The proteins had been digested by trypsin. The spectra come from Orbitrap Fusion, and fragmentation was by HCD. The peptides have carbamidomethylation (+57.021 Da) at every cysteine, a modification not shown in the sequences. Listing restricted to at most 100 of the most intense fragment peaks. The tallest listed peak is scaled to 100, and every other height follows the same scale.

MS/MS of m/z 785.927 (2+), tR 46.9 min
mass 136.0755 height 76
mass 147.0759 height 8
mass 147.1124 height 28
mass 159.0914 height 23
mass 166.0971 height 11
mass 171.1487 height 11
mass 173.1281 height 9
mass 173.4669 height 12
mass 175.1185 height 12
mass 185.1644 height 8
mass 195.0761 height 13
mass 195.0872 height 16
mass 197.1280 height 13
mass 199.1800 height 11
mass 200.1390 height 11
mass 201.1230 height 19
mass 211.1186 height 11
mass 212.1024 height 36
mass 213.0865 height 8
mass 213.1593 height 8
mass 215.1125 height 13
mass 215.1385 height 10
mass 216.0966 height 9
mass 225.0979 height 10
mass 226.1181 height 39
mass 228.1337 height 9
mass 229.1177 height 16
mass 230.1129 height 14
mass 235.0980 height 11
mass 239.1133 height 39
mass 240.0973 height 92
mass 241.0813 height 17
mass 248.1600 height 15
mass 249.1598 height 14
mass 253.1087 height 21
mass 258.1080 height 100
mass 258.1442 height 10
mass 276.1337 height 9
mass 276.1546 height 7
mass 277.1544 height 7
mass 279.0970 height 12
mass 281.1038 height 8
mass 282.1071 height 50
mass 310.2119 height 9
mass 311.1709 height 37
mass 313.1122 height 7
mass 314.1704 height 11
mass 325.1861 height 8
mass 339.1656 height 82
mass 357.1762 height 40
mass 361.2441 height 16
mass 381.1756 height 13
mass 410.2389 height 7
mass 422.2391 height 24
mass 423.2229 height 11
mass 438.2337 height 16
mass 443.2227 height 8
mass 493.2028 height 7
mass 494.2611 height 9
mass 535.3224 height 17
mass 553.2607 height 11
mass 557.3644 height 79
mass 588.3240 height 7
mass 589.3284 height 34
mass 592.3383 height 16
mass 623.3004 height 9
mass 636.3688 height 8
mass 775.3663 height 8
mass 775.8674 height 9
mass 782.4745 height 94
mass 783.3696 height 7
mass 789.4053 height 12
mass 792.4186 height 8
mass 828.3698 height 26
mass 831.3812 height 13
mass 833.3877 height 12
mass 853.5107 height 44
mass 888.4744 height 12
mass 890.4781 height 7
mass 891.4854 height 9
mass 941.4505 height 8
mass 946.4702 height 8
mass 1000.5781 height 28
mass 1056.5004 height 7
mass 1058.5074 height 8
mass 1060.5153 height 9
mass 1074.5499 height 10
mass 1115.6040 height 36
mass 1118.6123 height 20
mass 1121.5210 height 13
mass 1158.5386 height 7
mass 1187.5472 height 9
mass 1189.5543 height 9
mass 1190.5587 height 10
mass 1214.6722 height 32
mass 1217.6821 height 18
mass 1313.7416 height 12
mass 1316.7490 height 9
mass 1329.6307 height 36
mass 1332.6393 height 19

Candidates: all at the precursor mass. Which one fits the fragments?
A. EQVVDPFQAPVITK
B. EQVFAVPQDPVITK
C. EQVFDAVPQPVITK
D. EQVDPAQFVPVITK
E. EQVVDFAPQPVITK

Best fit: E
Matching b and y ions: 10 for A, 8 for B, 9 for C, 8 for D and 12 for E.

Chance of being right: 0.99
Peak annotations: 147.1124: y1+ | 248.1600: y2+ | 361.2441: y3+ | 557.3644: y5+ | 782.4745: y7+ | 853.5107: y8+ | 1000.5781: y9+ | 1115.6040: y10+ | 1214.6722: y11+ | 1313.7416: y12+ | 258.1080: b2+ | 357.1762: b3+ | 240.0973: b2-H2O+ | 241.0813: b2-NH3+ | 339.1656: b3-H2O+ | 438.2337: b4-H2O+ | 553.2607: b5-H2O+ | 230.1129: a2+ | 310.2119: internal PVI | 314.1704: internal VVD | 325.1861: internal QPV | 422.2391: internal PQPV | 535.3224: internal PQPVI | 636.3688: internal PQPVIT